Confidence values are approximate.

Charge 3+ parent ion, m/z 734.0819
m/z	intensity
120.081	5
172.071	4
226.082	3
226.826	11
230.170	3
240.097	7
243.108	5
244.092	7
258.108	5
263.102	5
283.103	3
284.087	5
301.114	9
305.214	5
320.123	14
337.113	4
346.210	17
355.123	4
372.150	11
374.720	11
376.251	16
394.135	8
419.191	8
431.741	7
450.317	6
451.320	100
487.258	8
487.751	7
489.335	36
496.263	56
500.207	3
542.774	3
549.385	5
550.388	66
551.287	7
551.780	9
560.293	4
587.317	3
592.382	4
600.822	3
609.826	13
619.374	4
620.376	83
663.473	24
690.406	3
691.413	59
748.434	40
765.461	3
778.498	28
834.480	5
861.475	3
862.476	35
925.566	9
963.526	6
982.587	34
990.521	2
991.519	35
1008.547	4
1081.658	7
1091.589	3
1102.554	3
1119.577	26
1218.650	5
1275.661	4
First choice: (+304.21)-ALMAGNEQVGFDLVK(+304.21)
How sure: near certain, 99%
Formula: C86[13C]14H164N20[15N]4O28S
Calculated monoisotopic mass: 2199.2219 Da
Precursor error: +0.9 ppm
Matched intensity: 77%
Bonds covered: 14 of 14
Order not fixed by the main ion series: none
What each peak is: 451.320 is y1 | 620.376 is b3 | 550.388 is y2 | 691.413 is b4 | 748.434 is b5 | 489.335 is b2 | 991.519 is b7 | 862.476 is b6 | 982.587 is y6 | 778.498 is y4 | 1119.577 is b8 | 663.473 is y3 | 376.251 is b1 | 320.123 is internal GFD | 372.150 is internal NEQ | 925.566 is y5 | 301.114 is internal GNE | 419.191 is internal VGFD | 244.092 is internal NE | 240.097 is internal EQ-H2O | 1081.658 is y7 | 963.526 is a7 | 243.108 is internal AGN | 834.480 is a6 | 305.214 is intact tag | 1218.650 is b9 | 258.108 is internal EQ | 263.102 is internal FD | 120.081 is imm(F) | 592.382 is a3 | 1275.661 is b10 | 172.071 is internal GN | 283.103 is internal GNE-H2O | 1091.589 is a8 | 1102.554 is b8-NH3 | 226.082 is internal NE-H2O

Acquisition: Peptides were generated by digestion with trypsin. Instrument: Orbitrap Fusion Lumos.